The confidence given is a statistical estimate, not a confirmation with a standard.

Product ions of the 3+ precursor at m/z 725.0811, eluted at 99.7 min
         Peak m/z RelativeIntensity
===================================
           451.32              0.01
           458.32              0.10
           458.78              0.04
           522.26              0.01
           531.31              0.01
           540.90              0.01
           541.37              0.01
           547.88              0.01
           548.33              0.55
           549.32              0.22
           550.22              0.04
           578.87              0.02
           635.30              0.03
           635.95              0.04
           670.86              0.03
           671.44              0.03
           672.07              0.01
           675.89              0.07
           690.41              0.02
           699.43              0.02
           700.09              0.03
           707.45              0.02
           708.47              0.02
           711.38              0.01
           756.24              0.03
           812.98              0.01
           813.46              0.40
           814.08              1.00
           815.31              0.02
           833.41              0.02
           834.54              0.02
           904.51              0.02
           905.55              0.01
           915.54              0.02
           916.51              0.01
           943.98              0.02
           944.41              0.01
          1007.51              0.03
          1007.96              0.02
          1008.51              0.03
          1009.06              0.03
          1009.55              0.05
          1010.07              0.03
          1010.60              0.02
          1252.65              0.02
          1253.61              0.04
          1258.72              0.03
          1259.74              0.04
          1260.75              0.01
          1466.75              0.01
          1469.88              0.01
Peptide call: (+304.21)-ERPIDQLLAGLDPYIR - secure
PTMs: a TMTpro tag on the N-terminus; Theoretical neutral mass: 2172.2227 Da; Precursor mass error: -0.6 ppm; Intensity explained: 42%; Backbone bonds with an ion: 5 of 15; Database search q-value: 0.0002; Protein match: L-lysine N6-monooxygenase MbtG (KY5_1976c, A0A291Q6C8); Position in protein: 364-379; Species: Streptomyces formicae; Residues whose order the peaks leave open: E1-D5, Q6-L8, G10-L11, P13-R16
Labelled peaks:
mz,ion
458.32,b5++
548.33,y4
549.32,y4 iso1
635.30,b8++
670.86,b9++
756.24,b11++
813.46,b12++
1252.65,b8-NH3
1258.72,y11

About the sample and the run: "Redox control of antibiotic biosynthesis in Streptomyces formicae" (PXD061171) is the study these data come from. Sample organism: Streptomyces formicae. Recorded for this sample: material: whole-cell biomass; medium: SFM agar; time: 5 days growth. Digest: trypsin. Fragmentation: CID; instrument: Orbitrap Eclipse. Fragment tolerance: 0.5 m/z.